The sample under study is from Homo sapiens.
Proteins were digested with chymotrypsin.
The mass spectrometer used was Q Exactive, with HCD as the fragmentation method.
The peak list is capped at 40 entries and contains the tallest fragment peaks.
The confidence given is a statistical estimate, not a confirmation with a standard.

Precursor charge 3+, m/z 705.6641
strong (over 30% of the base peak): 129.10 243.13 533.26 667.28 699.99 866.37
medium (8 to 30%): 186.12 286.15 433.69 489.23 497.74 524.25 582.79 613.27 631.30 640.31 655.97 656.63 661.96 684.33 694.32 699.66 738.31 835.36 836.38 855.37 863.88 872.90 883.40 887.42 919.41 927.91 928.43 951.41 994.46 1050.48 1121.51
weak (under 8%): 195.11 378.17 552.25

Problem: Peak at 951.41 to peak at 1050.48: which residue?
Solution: Between the peaks lies a gap of 99.07, matching valine (V), for which the residue mass is 99.07.

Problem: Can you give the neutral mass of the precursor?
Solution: 2113.970 Da, obtained as 3 × (m/z − 1.00728).

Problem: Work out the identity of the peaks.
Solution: y7 = 836.38 | y8 +D = 951.41 | y9 +V = 1050.48 | y10 +A = 1121.51 | b2 +ER = 286.15 | b4 +HE = 552.25 | b5 +D = 667.28 | b6 +A = 738.31 | b7 +Q = 866.37 | b7 2+ = 433.69 | b8 +K = 994.46 | b8 2+ = 497.74 | b9 2+ +A = 533.26 | b10 2+ +V = 582.79 | b11 2+ +D = 640.31 | b14 2+ +EM(+15.99)N = 835.36 | b15 2+ +G = 863.88 | b16 2+ +K = 927.91 | y2-H2O = 243.13 | b8-NH3 2+ = 489.23 | b9-H2O 2+ = 524.25 | b11-H2O 2+ = 631.30 | b15-NH3 2+ = 855.37 | b16-NH3 2+ = 919.41 | prec-CH4SO 3+ = 684.33 | prec-H2O 3+ = 699.66 | prec-NH3 3+ = 699.99 | internal GK = 186.12

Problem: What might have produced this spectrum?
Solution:
1. ERHEDAQKAVDEM(+15.99)NGKEL (confident, 98%)

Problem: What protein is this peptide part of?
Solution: Polyadenylate-binding protein 1 (PABPC1, P11940), residues 239 to 256 (other genes whose proteins hold it: 1).

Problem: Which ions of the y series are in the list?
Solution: y7, y8, y9 and y10.

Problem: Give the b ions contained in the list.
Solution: b2, b4, b5, b6, b7, b8, b9, b10, b11, b14, b15 and b16.